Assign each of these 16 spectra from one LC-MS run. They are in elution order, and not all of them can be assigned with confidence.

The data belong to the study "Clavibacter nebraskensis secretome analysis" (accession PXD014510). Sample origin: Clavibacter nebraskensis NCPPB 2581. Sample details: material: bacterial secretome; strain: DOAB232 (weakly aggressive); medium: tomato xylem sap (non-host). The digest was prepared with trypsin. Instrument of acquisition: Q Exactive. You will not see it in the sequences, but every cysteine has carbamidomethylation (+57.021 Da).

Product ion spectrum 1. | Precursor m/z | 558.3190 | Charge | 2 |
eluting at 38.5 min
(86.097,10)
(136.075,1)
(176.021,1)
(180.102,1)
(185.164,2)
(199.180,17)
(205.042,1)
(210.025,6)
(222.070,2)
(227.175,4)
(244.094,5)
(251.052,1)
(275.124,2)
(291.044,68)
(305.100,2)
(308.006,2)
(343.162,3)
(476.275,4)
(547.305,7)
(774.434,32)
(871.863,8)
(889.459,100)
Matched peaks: {"y4": 476.28, "y5": 547.31, "y8": 774.43, "y9": 889.46, "b2": 227.18, "a2": 199.18, "internal-DGA": 244.09, "internal-DGAV": 343.16, "L/I immonium": 86.10}
Top hit: IIDGAVADLTK
Posterior probability: 90%
Chemical formula: C49H86N12O17 | Explained intensity: 65% | Taxon: Clavibacter nebraskensis | Order not fixed by the main ion series: G4-V6, D8-K11

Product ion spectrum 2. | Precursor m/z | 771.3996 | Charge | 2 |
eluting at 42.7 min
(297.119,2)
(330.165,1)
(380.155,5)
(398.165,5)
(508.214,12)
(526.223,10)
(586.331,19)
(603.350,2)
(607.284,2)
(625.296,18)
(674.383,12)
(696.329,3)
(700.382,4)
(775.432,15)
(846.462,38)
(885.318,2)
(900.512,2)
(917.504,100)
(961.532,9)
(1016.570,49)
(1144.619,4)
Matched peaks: {"y5": 603.35, "y6": 674.38, "y7": 775.43, "y8": 846.46, "y9": 917.50, "y10": 1016.57, "y11": 1144.62, "b3": 297.12, "b4": 398.17, "b5": 526.22, "b6": 625.30, "b7": 696.33, "b4-H2O": 380.16, "b5-H2O": 508.21, "b6-H2O": 607.28, "internal-TDL": 330.17}
Top hit: [Gln->pyro-Glu]-QGQTQVAATATDLVR
Posterior probability: 99%
Chemical formula: C64H108N20O24 | Explained intensity: 88% | Taxon: Clavibacter nebraskensis | Order not fixed by the main ion series: Q1-Q3, T11-R15

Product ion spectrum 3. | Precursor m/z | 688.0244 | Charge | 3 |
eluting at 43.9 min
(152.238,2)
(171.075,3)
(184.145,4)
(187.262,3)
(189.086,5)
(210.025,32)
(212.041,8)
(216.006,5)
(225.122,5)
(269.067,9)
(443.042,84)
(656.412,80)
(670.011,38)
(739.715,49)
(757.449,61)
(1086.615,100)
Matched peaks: {"y6": 656.41, "y7": 757.45, "y10": 1086.62, "b2": 189.09, "b2-H2O": 171.08}
Top hit: TSM[Oxidation]IGLGYHDTITPAVITR
Posterior probability: 60%
Alternatives: something unlisted (prob. 40%)

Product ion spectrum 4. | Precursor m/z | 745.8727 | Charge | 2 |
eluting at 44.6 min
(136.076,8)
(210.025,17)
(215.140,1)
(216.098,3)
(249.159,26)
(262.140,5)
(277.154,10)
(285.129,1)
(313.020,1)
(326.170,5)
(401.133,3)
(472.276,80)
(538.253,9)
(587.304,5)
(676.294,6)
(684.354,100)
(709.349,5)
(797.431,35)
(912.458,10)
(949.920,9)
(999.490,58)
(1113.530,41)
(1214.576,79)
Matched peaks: {"y2": 262.14, "y4": 472.28, "y5": 587.30, "y6": 684.35, "y7": 797.43, "y8": 912.46, "y9": 999.49, "y10": 1113.53, "y11": 1214.58, "b2": 277.15, "b6-H2O": 676.29, "a2": 249.16, "internal-LT": 215.14, "internal-TN": 216.10, "internal-DIP": 326.17, "Y immonium": 136.08}
Top hit: YLTNSDIPDPLDK
Posterior probability: 99%
Chemical formula: C66H103N15O24 | Explained intensity: 91% | Taxon: Clavibacter nebraskensis | Order not fixed by the main ion series: Y1-L2, P10-L11, D12-K13

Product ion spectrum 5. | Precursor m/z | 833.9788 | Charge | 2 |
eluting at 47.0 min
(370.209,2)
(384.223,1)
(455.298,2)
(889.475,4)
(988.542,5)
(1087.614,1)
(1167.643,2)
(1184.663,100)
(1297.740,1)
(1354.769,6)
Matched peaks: {"y8": 889.48, "y9": 988.54, "y10": 1087.61, "y11": 1184.66, "y12": 1297.74, "y13": 1354.77, "b5": 370.21, "y11-NH3": 1167.64}
Top hit: AVAAGIPVVTINSGIER
Posterior probability: 90%
Chemical formula: C73H127N21O23 | Explained intensity: 98% | Taxon: Clavibacter nebraskensis | Order not fixed by the main ion series: A1-A4, T10-R17

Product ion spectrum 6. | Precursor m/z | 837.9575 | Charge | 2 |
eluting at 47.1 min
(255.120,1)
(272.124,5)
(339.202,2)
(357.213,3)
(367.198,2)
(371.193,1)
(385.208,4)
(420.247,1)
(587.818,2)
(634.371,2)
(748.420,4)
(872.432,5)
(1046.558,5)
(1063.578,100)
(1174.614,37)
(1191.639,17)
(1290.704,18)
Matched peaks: {"y4": 420.25, "y6": 634.37, "y7": 748.42, "y10": 1063.58, "y11": 1191.64, "y12": 1290.70, "b3": 272.12, "b4": 385.21, "y10-NH3": 1046.56, "y11-NH3": 1174.61, "b4-H2O": 367.20, "a4": 357.21}
Top hit: EAAIVQPFANTLTTAK
Posterior probability: 90%
Chemical formula: C75H123N19O24 | Explained intensity: 95% | Taxon: Clavibacter nebraskensis | Order not fixed by the main ion series: E1-A3, P7-A9, T11-L12, T13-K16

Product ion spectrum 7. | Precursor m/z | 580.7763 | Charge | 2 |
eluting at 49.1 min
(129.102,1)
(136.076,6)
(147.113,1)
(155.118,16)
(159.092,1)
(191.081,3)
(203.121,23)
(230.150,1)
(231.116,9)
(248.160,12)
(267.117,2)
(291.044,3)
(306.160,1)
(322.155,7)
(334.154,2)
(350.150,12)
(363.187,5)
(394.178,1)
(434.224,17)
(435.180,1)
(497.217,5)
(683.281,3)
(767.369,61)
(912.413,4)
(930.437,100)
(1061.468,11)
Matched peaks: {"y1": 147.11, "y2": 248.16, "y3": 363.19, "y4": 434.22, "y6": 767.37, "y7": 930.44, "y8": 1061.47, "b2": 231.12, "b3": 394.18, "y1-H2O": 129.10, "y2-H2O": 230.15, "y7-H2O": 912.41, "a2": 203.12, "internal-WF-CO": 306.16, "internal-YW-CO": 322.16, "internal-WF": 334.15, "internal-YW": 350.15, "internal-YWF": 497.22, "Y immonium": 136.08, "W immonium": 159.09}
Top hit: VMYWFADTK
Posterior probability: 99%
Chemical formula: C56H77N11O14S | Explained intensity: 91% | Taxon: Clavibacter nebraskensis | Order not fixed by the main ion series: W4-F5

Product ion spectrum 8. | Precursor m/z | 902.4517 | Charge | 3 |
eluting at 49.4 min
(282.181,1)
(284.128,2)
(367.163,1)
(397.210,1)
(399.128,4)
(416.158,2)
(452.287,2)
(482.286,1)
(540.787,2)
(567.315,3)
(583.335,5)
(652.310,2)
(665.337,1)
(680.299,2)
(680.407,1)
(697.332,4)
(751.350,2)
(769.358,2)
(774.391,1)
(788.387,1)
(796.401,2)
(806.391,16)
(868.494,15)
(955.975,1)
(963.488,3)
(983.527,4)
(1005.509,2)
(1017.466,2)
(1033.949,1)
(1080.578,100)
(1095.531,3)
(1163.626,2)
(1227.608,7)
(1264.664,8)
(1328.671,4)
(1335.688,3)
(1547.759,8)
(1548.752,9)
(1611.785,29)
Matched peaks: {"y4": 482.29, "y5": 583.34, "y8": 868.49, "y9": 983.53, "y10": 1080.58, "y10^2+": 540.79, "y11": 1227.61, "y12": 1328.67, "y15": 1611.79, "y15^2+": 806.39, "b3": 416.16, "b6": 697.33, "b7": 796.40, "y11-CH4SO": 1163.63, "y12-CH4SO": 1264.66, "y15-CH4SO^2+": 774.39, "b3-NH3": 399.13, "b6-NH3": 680.30, "b9-NH3": 963.49, "internal-PAI": 282.18, "internal-DPAI": 397.21, "internal-PAIVA": 452.29}
Top hit: WNDPAIVALNPDATM[Oxidation]PDATITAVHR
Posterior probability: 90%
Chemical formula: C118H185N33O38S | Explained intensity: 82% | Taxon: Clavibacter nebraskensis | Order not fixed by the main ion series: W1-D3, P4-I6, A8-N10, P11-A13, A18-I20, A22-R25

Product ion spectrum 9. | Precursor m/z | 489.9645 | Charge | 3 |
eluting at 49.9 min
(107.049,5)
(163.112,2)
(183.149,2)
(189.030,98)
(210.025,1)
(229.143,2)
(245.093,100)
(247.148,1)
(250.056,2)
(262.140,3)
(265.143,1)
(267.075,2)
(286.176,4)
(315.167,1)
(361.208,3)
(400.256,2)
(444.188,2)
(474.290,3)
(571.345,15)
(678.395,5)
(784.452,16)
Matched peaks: {"y2": 262.14, "y3": 361.21, "y4": 474.29, "y5": 571.35, "y5^2+": 286.18, "b3": 315.17, "b7": 784.45}
Top hit: ISNIKDLLPIVDK
Posterior probability: 99%
Chemical formula: C67H118N16O20 | Explained intensity: 16% | Taxon: Clavibacter nebraskensis | Order not fixed by the main ion series: I1-N3, I4-L7, D12-K13

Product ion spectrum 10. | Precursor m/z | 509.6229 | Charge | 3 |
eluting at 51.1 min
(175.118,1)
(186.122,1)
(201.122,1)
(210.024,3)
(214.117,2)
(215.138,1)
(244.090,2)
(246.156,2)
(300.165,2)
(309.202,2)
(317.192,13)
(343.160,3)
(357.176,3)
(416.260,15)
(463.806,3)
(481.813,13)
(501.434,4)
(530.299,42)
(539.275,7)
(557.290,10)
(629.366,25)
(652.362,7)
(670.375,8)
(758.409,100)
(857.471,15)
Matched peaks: {"y1": 175.12, "y2": 246.16, "y3": 317.19, "y4": 416.26, "y5": 530.30, "y6": 629.37, "y7": 758.41, "y8": 857.47, "b2": 215.14, "b5": 557.29, "b6": 670.38, "y3-NH3": 300.17, "b5-H2O": 539.28, "b6-H2O": 652.36, "internal-VN-CO": 186.12, "internal-TV": 201.12, "internal-VN": 214.12, "internal-DQ": 244.09, "internal-VDQ": 343.16, "internal-DQL": 357.18}
Top hit: ITVDQLVEVNVAAR
Posterior probability: 99%
Chemical formula: C66H115N19O22 | Explained intensity: 92% | Taxon: Clavibacter nebraskensis | Order not fixed by the main ion series: I1-T2, V3-Q5

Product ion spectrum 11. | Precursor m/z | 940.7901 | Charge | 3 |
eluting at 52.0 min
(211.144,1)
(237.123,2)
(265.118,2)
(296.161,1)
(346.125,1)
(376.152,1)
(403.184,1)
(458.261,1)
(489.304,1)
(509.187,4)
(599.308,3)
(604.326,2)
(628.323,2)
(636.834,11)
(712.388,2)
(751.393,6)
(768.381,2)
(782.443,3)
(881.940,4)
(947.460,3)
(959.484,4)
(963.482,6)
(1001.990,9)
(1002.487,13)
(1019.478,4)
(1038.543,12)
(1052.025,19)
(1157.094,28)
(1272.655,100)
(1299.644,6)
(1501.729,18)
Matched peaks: {"y5": 489.30, "y6": 604.33, "y7": 751.39, "y10": 1038.54, "y12": 1272.66, "y12^2+": 636.83, "y14": 1501.73, "y19^2+": 1001.99, "b2": 265.12, "b4": 509.19, "y12-NH3^2+": 628.32, "b3-H2O": 376.15, "a2": 237.12, "internal-PI": 211.14, "internal-TED": 346.13, "internal-SSDI": 403.18, "y19^2+ 13C": 1002.49}
Top hit: YTEDPIVSSDIVNDPHSSIFDAGLTK
Posterior probability: 90%
Chemical formula: C124H190N30O45 | Explained intensity: 68% | Taxon: Clavibacter nebraskensis | Order not fixed by the main ion series: Y1-T2, E3-D4, P5-V7, S8-V12, N13-D14, P15-H16, S17-I19, A22-K26

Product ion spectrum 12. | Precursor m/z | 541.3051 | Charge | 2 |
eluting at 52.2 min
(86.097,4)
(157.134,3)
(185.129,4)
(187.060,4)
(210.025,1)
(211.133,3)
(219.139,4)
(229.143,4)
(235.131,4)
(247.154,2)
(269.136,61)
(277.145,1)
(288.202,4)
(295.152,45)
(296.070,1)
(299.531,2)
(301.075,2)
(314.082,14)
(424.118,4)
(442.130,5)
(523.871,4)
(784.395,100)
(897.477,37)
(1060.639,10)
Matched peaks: {"y2": 288.20, "y6": 784.40, "y7": 897.48, "b2": 185.13, "a2": 157.13, "L/I immonium": 86.10}
Top hit: LAIGFYELR
Posterior probability: 85%
Alternatives: something unlisted (prob. 15%)
Chemical formula: C52H80N12O13 | Explained intensity: 47% | Taxon: Clavibacter nebraskensis | Order not fixed by the main ion series: L1-A2, G4-E7, L8-R9

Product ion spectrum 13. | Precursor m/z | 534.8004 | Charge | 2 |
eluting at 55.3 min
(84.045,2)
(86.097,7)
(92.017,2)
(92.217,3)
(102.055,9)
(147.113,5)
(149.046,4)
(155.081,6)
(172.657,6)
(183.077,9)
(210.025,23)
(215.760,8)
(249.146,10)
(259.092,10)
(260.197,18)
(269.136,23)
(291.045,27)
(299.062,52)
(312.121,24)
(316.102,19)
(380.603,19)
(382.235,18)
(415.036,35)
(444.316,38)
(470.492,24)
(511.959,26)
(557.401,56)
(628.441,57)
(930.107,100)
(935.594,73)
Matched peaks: {"y1": 147.11, "y2": 260.20, "y4": 444.32, "y5": 557.40, "y6": 628.44, "b2": 183.08, "b3": 312.12, "a1": 84.05, "a2": 155.08, "L/I immonium": 86.10, "E immonium": 102.06}
Top hit: [Gln->pyro-Glu]-QAEEALAILK
Posterior probability: 99%
Chemical formula: C48H81N11O16 | Explained intensity: 33% | Taxon: Clavibacter nebraskensis | Order not fixed by the main ion series: Q1-A2, A7-I8

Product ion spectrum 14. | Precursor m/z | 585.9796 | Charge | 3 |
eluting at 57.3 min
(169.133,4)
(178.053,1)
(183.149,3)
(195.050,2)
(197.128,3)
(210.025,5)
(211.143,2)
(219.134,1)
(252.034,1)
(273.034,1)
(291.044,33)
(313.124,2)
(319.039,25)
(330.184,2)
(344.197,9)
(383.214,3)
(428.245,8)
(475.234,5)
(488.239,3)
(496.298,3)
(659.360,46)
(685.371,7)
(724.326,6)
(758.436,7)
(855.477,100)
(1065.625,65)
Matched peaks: {"y3": 383.21, "y4": 496.30, "y5": 659.36, "y5^2+": 330.18, "y6": 758.44, "y7": 855.48, "y7^2+": 428.25, "y9": 1065.63, "internal-PV-CO": 169.13, "internal-PL-CO": 183.15, "internal-PV": 197.13, "internal-PL": 211.14, "internal-PVF": 344.20, "internal-PVFM": 475.23, "internal-PVFMPL": 685.37}
Top hit: DTPVFMPLPVYLAHR
Posterior probability: 90%
Chemical formula: C83H126N20O20S | Explained intensity: 77% | Taxon: Clavibacter nebraskensis | Order not fixed by the main ion series: D1-M6, P7-L8, A13-R15

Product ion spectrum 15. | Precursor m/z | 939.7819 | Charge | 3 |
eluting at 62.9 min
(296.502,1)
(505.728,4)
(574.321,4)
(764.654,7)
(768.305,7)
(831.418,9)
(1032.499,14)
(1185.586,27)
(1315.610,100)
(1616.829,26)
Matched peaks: {"y6": 574.32, "y9": 831.42, "y11": 1032.50, "y13": 1315.61, "b12": 1185.59}
Top hit: LPAGNDAFQGTLWMPWSNGAEIADGAK
Posterior probability: 60%
Alternatives: something unlisted (prob. 40%)

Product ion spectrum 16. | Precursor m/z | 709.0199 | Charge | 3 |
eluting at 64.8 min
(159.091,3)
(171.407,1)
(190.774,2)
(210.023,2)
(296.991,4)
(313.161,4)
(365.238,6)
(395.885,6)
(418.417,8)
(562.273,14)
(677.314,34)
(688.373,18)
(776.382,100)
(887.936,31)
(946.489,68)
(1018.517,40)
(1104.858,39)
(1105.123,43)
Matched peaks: {"y6": 562.27, "y7": 677.31, "y8": 776.38, "y10": 946.49, "W immonium": 159.09}
Top hit: TGWIDTGYTLAGIVDAADGTK
Posterior probability: 60%
Alternatives: something unlisted (prob. 40%)